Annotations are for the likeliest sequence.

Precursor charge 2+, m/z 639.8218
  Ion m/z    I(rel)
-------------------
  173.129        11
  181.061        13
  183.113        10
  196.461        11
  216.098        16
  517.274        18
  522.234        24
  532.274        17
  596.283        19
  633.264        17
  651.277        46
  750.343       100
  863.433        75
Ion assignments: 173.129 a2 | 183.113 b2-H2O | 216.098 internal SQ | 522.234 y4 | 633.264 y5-H2O | 651.277 y5 | 750.343 y6 | 863.433 y7
Ranking: {"LSSQLVESC[Carbamidomethyl]QK": "probable, 90%"}
PTMs: carbamidomethylation on C9; Monoisotopic mass: 1277.6286 Da; Matched intensity: 79%; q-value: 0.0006; Neutral mass: 1277.629 Da

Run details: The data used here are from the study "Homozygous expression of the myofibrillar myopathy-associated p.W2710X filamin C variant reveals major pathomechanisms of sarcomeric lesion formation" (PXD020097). The analysed material came from Mus musculus. Digestion was done with trypsin. Source instrument: Q Exactive.